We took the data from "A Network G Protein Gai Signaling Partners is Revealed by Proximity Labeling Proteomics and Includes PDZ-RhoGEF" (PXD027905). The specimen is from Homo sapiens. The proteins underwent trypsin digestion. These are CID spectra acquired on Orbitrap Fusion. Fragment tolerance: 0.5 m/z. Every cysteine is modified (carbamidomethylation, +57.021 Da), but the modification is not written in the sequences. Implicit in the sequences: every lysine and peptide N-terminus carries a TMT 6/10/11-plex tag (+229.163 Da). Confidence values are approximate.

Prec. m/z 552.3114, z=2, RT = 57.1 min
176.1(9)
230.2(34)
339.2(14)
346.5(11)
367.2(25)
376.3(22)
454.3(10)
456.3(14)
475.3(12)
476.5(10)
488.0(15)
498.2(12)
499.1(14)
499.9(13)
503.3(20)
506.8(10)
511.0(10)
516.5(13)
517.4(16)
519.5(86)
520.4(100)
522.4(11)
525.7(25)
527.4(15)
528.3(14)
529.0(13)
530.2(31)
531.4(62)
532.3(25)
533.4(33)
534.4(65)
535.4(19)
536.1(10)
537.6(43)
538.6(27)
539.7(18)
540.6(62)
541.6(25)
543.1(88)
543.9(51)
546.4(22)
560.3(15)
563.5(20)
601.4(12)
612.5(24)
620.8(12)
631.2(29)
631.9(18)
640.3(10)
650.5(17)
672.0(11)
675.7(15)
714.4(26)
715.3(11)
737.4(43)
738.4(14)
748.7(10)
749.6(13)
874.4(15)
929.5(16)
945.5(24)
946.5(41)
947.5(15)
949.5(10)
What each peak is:
503.3	y4
650.5	y5 +F
737.4	y6 +S
367.2	b1 +H
454.3	b2 +S
601.4	b3 +F
714.4	b4 +L
929.5	b6 +SQ
339.2	a1
543.1	parent-H2O++
715.3	b4 iso1
738.4	y6 iso1
Plausible peptides:
- HSFLSQR (95%)
Calculated monoisotopic mass: 1102.6086 Da
Explained intensity: 19%
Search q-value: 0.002
Neutral mass: 1102.608 Da
Residues the ladder does not order: S5-Q6